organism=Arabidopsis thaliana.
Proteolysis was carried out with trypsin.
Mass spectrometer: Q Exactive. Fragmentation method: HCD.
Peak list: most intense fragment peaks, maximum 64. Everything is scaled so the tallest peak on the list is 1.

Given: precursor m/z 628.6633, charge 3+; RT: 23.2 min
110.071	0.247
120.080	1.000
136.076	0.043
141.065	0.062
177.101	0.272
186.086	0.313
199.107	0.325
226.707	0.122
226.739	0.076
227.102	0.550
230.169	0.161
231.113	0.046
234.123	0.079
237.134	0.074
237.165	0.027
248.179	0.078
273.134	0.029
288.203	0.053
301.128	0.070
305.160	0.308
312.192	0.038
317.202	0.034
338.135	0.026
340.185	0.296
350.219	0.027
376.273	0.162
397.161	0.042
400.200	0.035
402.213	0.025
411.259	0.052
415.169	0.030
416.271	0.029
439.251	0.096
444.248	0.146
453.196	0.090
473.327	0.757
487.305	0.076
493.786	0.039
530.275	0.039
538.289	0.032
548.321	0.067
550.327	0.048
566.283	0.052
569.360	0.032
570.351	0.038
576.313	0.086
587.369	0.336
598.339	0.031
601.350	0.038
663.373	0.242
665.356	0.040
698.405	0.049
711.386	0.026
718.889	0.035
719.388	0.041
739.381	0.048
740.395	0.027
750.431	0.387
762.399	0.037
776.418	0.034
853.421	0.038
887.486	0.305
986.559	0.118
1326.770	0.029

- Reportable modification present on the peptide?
  Reportable modification: yes; a TMT 6/10/11-plex tag on K15.

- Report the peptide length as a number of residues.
  Its length is 15 residues.

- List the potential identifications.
  AGGFPEPEIVHYNPK(+229.16)
Confidence in the match: firm

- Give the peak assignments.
  110.07,Imm-H
120.08,Imm-F
136.08,Imm-Y
186.09,b3
199.11,int. PE-CO
227.10,int. PE
230.17,intact tag
237.13,int. VH
237.17,y2(2+)
273.13,int. HY-CO
301.13,int. HY
340.19,int. PEI
350.22,int. IVH
376.27,y1
400.20,int. VHY
415.17,int. HYN
439.25,int. PEIV
444.25,y5(2+)
453.20,int. PEPE
473.33,y2
493.79,y6(2+)
550.33,y7(2+)
566.28,int. PEPEI
569.36,y3-H2O
576.31,int. PEIVH
587.37,y3
663.37,y9(2+)
665.36,int. PEPEIV
718.89,y10-H2O(2+)
719.39,y10-H2O(2+) iso1
739.38,int. PEIVHY
740.40,int. PEIVHY iso1
750.43,y4
776.42,y11(2+)
887.49,y5
986.56,y6

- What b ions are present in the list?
  b3.

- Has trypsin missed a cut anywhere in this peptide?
  None were missed.

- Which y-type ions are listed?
  y1, y2, y3, y4, y5, y6, y7, y9 and y11.